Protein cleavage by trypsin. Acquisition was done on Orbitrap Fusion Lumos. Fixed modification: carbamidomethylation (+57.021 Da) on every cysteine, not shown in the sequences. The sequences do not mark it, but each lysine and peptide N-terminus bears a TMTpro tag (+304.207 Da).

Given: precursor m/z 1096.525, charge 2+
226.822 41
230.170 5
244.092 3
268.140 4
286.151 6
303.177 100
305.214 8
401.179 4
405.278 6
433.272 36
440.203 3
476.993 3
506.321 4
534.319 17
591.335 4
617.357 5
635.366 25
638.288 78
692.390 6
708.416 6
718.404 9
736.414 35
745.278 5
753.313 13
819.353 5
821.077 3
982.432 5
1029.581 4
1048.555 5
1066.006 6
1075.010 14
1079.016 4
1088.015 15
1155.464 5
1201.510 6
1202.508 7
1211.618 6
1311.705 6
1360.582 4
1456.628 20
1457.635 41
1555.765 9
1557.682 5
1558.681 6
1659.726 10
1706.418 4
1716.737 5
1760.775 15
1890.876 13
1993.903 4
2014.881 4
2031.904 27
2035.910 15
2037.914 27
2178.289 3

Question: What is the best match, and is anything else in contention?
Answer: QTTTPGTGYVEDGYDQR, 99%

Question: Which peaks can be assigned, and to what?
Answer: 303.177 -> y2, 638.288 -> y5, 433.272 -> b1, 736.414 -> b4, 635.366 -> b3, 1456.628 -> y13, 534.319 -> b2, 1088.015 -> prec-NH3++, 753.313 -> y6, 718.404 -> b4-H2O, 305.214 -> intact tag, 1202.508 -> y10 13C, 405.278 -> a1, 1211.618 -> b9, 1558.681 -> y14 13C, 708.416 -> a4, 286.151 -> y2-NH3, 1201.510 -> y10, 617.357 -> b3-H2O, 1048.555 -> b8, 1557.682 -> y14, 506.321 -> a2, 401.179 -> y3-NH3, 244.092 -> int. DQ

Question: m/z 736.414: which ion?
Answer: m/z: 736.414 | Ion: b4 | Description: the first 4 residues (QTTT), charge 1+

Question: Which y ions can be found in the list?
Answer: y2, y5, y6, y10, y13 and y14.

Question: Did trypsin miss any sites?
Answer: None were missed.

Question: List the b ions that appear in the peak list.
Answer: b1, b2, b3, b4, b8 and b9.